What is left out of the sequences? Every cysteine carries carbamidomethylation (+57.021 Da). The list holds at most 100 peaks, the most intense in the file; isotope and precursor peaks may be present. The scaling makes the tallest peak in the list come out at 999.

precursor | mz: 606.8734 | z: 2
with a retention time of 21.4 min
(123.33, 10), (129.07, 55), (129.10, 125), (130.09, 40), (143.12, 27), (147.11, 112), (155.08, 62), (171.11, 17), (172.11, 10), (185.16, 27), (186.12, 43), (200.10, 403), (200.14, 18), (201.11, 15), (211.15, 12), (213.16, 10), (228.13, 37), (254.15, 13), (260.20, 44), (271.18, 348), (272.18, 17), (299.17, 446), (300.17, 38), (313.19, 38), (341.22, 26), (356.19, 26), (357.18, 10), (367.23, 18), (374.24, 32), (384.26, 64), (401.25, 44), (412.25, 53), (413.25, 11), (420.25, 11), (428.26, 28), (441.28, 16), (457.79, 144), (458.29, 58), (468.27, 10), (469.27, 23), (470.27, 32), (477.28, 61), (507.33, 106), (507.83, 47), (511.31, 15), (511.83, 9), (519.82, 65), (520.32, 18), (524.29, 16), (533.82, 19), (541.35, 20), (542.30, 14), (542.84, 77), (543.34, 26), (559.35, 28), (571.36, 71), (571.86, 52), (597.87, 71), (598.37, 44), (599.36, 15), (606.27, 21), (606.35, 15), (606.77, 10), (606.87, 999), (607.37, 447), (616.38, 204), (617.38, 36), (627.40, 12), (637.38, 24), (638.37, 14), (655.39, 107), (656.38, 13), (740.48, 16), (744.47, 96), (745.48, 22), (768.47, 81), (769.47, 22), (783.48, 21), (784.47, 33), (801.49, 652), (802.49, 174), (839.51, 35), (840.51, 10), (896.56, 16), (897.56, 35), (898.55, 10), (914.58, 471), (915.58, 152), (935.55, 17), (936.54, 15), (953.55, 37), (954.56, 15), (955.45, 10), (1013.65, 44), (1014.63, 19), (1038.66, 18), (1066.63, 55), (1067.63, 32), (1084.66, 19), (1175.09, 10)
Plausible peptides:
* AGAVIGKGGKNIK (0.99)
Chemical formula: C53H97N17O15
Bond coverage: 11 of 12
Fragment matches: 606.87 precursor++, 801.49 y8, 914.58 y9, 607.37 precursor++ isotope, 299.17 b4, 200.10 b3, 271.18 a4, 616.38 y6, 802.49 y8 isotope, 915.58 y9 isotope, 457.79 y9++, 129.10 y1-H2O, 147.11 y1, 507.33 y10++, 744.47 y7, 542.84 y11++, 571.36 y12++, 597.87 precursor-H2O++, 384.26 a5, 477.28 b11++, 458.29 y9++ isotope, 1066.63 b12, 129.07 b2, 412.25 b5, 571.86 y12++ isotope, 507.83 y10++ isotope, 1013.65 y10, 260.20 y2, 598.37 precursor-H2O++ isotope, 401.25 y8++, 186.12 GK internal, 130.09 y1-NH3, 300.17 b4 isotope, 228.13 NI internal, 953.55 b11, 617.38 y6 isotope, 839.51 b10, 897.56 y9-NH3, 784.47 y8-NH3, 1067.63 b12 isotope, 374.24 y3, 559.35 y5, 185.16 VI-CO internal, 143.12 AV-CO internal, 543.34 y11++ isotope, 341.22 GAVI internal, 469.27 b6, 745.48 y7 isotope, 533.82 b12++, 200.14 NI-CO internal, 272.18 a4 isotope, 171.11 AV internal, 441.28 a6, 201.11 b3 isotope, 954.56 b11 isotope, 413.25 GKNI internal, 840.51 b10 isotope, 213.16 VI internal, 468.27 b11-H2O++, 172.11 a3

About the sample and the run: Organism of origin: Homo sapiens. Fragmentation method: HCD.